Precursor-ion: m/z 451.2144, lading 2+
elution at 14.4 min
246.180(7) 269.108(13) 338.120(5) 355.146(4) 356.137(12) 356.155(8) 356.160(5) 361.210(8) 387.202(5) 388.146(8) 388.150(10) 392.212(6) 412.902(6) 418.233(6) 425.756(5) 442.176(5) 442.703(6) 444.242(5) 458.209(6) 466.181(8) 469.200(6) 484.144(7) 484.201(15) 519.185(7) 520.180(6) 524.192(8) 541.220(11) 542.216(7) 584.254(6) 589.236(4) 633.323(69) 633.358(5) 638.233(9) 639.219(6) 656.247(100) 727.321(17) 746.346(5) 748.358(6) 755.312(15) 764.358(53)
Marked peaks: 246.180: y2, 269.108: b2, 356.137: b3, 361.210: y3, 388.146: int(SQGD), 418.233: y4, 442.703: precursor-NH3^2+, 466.181: b4-H2O, 484.201: b4, 524.192: b5-NH3, 541.220: b5, 633.323: y6, 638.233: b6-H2O, 639.219: b6-NH3, 656.247: b6, 727.321: a7, 746.346: y7-H2O, 755.312: b7, 764.358: y7
Call: HMSQGDVK, secure, 99%
Precursor error: +2.1 ppm
Share of listed intensity explained: 75%
Bond coverage: 7 of 7
Precursor neutral mass: 900.414 Da

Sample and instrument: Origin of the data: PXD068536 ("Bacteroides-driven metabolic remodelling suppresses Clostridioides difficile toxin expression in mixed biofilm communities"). The sample material stems from Phocaeicola dorei CL02T00C15. Sample conditions: strain: CL02T00C15; medium: SAB+ broth. The digesting enzyme was trypsin. Instrument used: timsTOF Pro.